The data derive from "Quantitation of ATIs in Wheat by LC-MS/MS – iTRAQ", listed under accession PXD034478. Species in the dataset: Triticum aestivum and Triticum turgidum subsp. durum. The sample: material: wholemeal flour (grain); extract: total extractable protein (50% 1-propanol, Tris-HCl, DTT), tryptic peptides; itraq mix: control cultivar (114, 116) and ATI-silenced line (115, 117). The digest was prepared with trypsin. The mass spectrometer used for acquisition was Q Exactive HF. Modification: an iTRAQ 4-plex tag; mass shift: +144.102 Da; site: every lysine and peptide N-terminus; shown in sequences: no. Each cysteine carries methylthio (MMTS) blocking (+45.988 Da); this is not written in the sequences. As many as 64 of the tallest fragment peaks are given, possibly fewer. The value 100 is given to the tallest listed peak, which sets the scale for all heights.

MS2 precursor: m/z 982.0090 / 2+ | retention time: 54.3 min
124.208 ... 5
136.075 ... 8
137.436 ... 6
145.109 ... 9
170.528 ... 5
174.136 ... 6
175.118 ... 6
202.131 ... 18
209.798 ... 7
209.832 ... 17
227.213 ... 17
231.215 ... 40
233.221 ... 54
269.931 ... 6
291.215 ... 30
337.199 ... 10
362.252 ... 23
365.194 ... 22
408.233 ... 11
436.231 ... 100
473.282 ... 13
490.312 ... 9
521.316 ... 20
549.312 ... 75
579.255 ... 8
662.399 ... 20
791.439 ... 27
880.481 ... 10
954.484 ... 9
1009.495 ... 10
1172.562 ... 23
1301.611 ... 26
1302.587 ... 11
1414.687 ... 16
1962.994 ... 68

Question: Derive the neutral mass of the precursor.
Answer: Mass (neutral) 1962.003 Da, computed as (m/z − 1.00728) × 2.

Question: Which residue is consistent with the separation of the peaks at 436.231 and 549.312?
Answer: With a residue mass of 113.084, leucine or isoleucine (L/I) matches the gap of 113.081.

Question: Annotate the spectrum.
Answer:
291.22	y1
362.25	y2
490.31	y3
1009.50	y7
1172.56	y8
1301.61	y9
1414.69	y10
202.13	b1
365.19	b2
436.23	b3
549.31	b4
662.40	b5
791.44	b6
473.28	y3-NH3
174.14	a1
337.20	a2
408.23	a3
521.32	a4
1962.99	precursor
136.08	immonium Y
145.11	cleaved tag

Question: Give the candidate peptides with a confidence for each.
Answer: GYALIEYENFEQAK
P(correct): 99%
Runners-up: -

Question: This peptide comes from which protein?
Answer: RNA-binding protein 8A (TRITD_1Bv1G039740, A0A9R0QQ94, Triticum turgidum), residues 145 to 158; number of other genes with the same peptide: 2.

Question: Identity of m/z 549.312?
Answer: The signal at m/z 549.312 corresponds to b4, namely the first 4 residues (GYAL), charge 1+.